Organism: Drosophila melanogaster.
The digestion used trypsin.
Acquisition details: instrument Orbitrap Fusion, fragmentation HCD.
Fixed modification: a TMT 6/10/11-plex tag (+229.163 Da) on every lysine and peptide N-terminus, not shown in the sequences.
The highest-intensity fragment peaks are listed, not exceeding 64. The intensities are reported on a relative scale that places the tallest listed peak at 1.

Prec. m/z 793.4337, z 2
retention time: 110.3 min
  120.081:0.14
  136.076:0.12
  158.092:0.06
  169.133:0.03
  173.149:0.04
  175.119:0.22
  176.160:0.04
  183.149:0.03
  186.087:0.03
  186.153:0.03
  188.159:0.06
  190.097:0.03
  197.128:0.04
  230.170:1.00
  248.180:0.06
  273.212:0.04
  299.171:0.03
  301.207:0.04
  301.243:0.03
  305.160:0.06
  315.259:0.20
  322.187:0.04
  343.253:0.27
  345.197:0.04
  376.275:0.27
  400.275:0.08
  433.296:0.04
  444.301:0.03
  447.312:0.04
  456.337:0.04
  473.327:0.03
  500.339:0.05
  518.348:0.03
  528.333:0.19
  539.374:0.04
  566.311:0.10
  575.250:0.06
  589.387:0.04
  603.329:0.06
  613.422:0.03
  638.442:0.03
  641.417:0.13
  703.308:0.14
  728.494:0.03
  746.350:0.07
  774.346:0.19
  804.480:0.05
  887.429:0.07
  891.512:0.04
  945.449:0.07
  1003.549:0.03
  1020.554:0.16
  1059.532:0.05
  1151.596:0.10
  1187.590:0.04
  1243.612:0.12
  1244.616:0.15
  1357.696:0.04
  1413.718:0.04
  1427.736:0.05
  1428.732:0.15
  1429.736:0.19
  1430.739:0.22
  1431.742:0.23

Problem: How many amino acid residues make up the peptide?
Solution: Its length is 11 residues.

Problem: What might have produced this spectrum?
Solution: IGQLYSEMIFR
Chance of being right: 0.99

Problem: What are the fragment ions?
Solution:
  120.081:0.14 immonium F
  136.076:0.12 immonium Y
  158.092:0.06 y1-NH3
  169.133:0.03 ?
  173.149:0.04 ?
  175.119:0.22 y1
  176.160:0.04 ?
  183.149:0.03 ?
  186.087:0.03 ?
  186.153:0.03 ?
  188.159:0.06 ?
  190.097:0.03 ?
  197.128:0.04 ?
  230.170:1.00 whole tag
  248.180:0.06 ?
  273.212:0.04 ?
  299.171:0.03 internal GQL
  301.207:0.04 ?
  301.243:0.03 ?
  305.160:0.06 y2-NH3
  315.259:0.20 a1
  322.187:0.04 y2
  343.253:0.27 b1
  345.197:0.04 ?
  376.275:0.27 ?
  400.275:0.08 b2
  433.296:0.04 ?
  444.301:0.03 ?
  447.312:0.04 ?
  456.337:0.04 ?
  473.327:0.03 ?
  500.339:0.05 a3
  518.348:0.03 ?
  528.333:0.19 b3
  539.374:0.04 ?
  566.311:0.10 y4
  575.250:0.06 ?
  589.387:0.04 ?
  603.329:0.06 ?
  613.422:0.03 a4
  638.442:0.03 ?
  641.417:0.13 b4
  703.308:0.14 ?
  728.494:0.03 ?
  746.350:0.07 ?
  774.346:0.19 ?
  804.480:0.05 b5
  887.429:0.07 ?
  891.512:0.04 b6
  945.449:0.07 y7
  1003.549:0.03 ?
  1020.554:0.16 b7
  1059.532:0.05 ?
  1151.596:0.10 b8
  1187.590:0.04 ?
  1243.612:0.12 y10
  1244.616:0.15 y10 13C
  1357.696:0.04 ?
  1413.718:0.04 ?
  1427.736:0.05 ?
  1428.732:0.15 ?
  1429.736:0.19 ?
  1430.739:0.22 ?
  1431.742:0.23 ?